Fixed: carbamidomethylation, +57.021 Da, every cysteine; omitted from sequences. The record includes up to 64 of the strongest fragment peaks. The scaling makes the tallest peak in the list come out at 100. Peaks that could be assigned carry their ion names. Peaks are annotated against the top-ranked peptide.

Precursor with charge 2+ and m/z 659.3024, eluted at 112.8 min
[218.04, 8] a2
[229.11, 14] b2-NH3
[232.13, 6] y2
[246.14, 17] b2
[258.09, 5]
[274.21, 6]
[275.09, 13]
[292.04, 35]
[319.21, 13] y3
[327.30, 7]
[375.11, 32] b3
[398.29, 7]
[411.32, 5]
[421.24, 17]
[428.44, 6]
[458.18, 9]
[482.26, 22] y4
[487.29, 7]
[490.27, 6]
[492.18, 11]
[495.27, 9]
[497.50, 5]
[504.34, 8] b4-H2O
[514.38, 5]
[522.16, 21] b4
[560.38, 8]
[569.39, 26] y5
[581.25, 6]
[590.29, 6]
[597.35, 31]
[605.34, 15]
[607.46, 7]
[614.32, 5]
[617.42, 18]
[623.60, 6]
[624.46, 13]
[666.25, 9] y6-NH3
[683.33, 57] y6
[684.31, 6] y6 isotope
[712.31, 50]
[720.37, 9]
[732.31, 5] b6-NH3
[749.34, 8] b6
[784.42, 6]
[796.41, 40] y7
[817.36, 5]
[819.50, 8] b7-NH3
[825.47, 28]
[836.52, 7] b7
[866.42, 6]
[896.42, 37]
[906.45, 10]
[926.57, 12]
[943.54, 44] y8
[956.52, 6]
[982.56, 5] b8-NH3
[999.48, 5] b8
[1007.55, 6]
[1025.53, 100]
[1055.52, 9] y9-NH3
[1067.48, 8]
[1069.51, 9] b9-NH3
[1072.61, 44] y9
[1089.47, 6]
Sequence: NMEFLNSYSGR (0.99)
Modified residues: none | Formula: C56H84N16O19S | Calculated mass: 1316.5819 Da | Error: +6.3 ppm | Share of listed intensity explained: 43% | Bond coverage: 8 of 10 | Measured neutral mass: 1316.590 Da | Stretches of unproven order: N1-M2, G10-R11

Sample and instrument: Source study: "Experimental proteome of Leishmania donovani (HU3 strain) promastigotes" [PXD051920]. Species of origin: Leishmania donovani. The sample: strain: HU3; material: promastigote cells; time: mid-logarithmic growth phase; medium: RPMI with 10% fetal bovine serum and hemin. Protein digestion was performed with trypsin. Instrument of acquisition: LTQ Orbitrap Velos. Fragment masses are of low resolution, good to about 0.5 m/z.